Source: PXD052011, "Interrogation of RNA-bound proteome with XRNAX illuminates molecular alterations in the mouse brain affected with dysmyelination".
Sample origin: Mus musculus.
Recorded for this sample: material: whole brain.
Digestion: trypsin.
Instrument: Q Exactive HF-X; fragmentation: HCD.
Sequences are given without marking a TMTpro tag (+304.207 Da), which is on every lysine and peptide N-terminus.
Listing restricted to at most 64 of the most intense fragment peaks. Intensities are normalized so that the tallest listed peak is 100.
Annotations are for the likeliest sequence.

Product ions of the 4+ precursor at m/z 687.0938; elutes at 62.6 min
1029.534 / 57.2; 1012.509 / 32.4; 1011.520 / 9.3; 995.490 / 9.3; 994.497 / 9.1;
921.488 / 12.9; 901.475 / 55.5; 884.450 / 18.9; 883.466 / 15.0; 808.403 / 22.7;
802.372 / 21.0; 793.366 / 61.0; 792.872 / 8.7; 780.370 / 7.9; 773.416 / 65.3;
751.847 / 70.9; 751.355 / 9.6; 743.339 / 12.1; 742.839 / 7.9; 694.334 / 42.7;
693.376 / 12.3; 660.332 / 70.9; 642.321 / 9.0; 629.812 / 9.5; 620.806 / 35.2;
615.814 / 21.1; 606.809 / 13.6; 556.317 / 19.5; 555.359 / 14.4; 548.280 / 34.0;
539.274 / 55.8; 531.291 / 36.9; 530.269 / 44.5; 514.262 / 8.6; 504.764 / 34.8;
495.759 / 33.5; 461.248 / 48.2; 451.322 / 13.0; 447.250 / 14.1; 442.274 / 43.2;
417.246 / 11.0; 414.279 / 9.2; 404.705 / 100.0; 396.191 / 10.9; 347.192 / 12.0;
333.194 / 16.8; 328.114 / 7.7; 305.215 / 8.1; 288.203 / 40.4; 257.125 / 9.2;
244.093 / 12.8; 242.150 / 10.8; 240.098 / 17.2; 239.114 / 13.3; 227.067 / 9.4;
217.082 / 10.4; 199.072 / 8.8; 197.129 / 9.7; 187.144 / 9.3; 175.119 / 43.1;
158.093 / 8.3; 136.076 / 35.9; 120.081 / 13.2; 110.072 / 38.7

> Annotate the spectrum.
175.119: y1; 288.203: y2; 417.246: y3; 531.291: y4; 660.332: y5; 773.416: y6; 901.475: y7; 1029.534: y8; 442.274: b1; 556.317: b2; 693.376: b3; 347.192: b3++; 808.403: b4; 404.705: b4++; 921.488: b5; 461.248: b5++; 504.764: b6++; 548.280: b7++; 629.812: b8++; 694.334: b9++; 751.847: b10++; 802.372: b11++; 158.093: y1-NH3; 514.262: y4-NH3; 642.321: y5-H2O; 883.466: y7-H2O; 884.450: y7-NH3; 1011.520: y8-H2O; 1012.509: y8-NH3; 396.191: b4-NH3++; 495.759: b6-H2O++; 539.274: b7-H2O++; 620.806: b8-H2O++; 742.839: b10-H2O++; 743.339: b10-NH3++; 793.366: b11-H2O++; 414.279: a1; 199.072: internal DT-H2O; 217.082: internal DT; 242.150: internal IQ; 244.093: internal EN; 257.125: internal QQ; 110.072: imm. H; 136.076: imm. Y; 305.215: intact tag

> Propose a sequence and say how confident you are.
{"HNHDLSSYQ[+0.9840]DTIQQLENELR": 0.98}

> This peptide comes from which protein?
Neurofilament medium polypeptide (Nefm, P08553), residues 350 to 369.

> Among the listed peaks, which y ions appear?
y1, y2, y3, y4, y5, y6, y7 and y8.

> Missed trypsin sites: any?
The peptide contains none.